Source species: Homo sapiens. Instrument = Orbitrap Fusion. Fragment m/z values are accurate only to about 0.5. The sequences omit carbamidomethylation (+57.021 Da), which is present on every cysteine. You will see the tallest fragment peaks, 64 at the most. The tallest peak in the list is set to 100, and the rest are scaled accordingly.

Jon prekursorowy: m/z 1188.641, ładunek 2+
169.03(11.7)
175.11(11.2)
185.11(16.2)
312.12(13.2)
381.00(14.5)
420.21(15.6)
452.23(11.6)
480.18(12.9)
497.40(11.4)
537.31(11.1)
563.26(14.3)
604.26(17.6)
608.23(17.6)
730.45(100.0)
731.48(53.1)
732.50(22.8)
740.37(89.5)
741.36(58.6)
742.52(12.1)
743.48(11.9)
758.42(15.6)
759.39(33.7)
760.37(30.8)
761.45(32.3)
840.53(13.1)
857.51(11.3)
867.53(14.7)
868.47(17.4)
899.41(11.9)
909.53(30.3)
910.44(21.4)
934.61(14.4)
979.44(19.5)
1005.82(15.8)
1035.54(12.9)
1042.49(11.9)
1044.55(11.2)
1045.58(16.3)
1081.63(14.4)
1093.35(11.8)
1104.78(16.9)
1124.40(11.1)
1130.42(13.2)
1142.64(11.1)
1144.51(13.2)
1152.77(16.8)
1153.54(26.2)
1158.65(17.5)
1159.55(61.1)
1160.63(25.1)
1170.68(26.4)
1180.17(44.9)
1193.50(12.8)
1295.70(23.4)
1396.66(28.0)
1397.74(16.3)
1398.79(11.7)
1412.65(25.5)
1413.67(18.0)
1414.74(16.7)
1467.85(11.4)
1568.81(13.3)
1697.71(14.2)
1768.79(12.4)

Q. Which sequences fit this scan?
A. {"APPTLQAETATK[Label:13C(6)15N(2)]PQATSAPSPAPK[Label:13C(6)15N(2)]": "99%"}

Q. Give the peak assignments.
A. y12 1159.55 | b9 909.53 | y14 1396.66 | y23^2 1153.54 | y12+i 1160.63 | y13 1295.70 | b9+i 910.44 | y6 604.26 | b6 608.23 | y22^2 1104.78 | y14+i 1397.74 | y4 420.21 | b11 1081.63 | y17 1697.71 | y16 1568.81 | y17-18^2 840.53 | b5 480.18 | y18 1768.79 | b2 169.03 | a5 452.23 | y15 1467.85 | y11-18 1044.55